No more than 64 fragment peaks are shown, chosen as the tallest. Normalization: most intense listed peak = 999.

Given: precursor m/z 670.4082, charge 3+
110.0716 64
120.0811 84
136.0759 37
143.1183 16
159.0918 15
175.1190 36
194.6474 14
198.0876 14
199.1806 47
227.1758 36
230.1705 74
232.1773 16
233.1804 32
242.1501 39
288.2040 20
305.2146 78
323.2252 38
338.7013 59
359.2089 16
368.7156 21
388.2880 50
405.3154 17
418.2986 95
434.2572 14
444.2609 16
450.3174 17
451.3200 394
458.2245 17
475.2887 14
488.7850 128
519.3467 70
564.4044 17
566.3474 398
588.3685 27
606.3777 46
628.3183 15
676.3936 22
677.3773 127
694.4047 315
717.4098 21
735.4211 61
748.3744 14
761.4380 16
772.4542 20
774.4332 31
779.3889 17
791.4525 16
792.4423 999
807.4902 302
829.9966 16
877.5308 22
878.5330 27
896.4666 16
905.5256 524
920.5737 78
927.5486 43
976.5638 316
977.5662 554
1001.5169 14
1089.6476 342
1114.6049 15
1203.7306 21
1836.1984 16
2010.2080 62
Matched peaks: y1+ +K(tmtpro) = 451.32, y2+ +D = 566.35, y3+ +Q = 694.40, y4+ +L = 807.49, y5+ +I = 920.57, b1+ +(tmtpro)-L = 418.30, b2+ +T = 519.35, b3+ +S = 606.38, b4+ +E = 735.42, b5+ +G = 792.44, b6+ +L = 905.53, b7+ +A = 976.56, b8+ +L = 1089.65, y3-H2O+ = 676.39, y3-NH3+ = 677.38, y3-H2O++ = 338.70, b3-H2O+ = 588.37, b4-H2O+ = 717.41, b5-H2O+ = 774.43, a6+ = 877.53, int LI-CO = 199.18, int LI = 227.18, int LQ = 242.15, intact tag = 305.21
Interpretation: (tmtpro)-LTSEGLALILQDK(tmtpro)
Certainty: high, 99%
Chemical formula: C78[13C]14H159N17[15N]4O27
Monoisotopic mass: 2008.2065 Da
Mass error: -1.9 ppm
Intensity explained: 73%
Cleavages seen: 12 of 12
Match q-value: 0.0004
Protein match: Poly [ADP-ribose] polymerase 12 (PARP12, A0A9F5J189)
Protein positions: 29-41

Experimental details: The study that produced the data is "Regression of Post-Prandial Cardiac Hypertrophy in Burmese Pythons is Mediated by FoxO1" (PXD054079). Organism(s): Python bivittatus. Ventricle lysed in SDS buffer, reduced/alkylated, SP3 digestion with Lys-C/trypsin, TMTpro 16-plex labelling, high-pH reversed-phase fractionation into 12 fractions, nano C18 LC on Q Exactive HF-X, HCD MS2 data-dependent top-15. Experimental condition: material: heart ventricle tissue; mixed: pooled feeding timepoints (TMT multiplex). The peptides come from proteins digested with trypsin. Instrument: Q Exactive HF-X. Peaks come from MaxQuant's processed lists, in which most multiply charged fragments are given as 1+.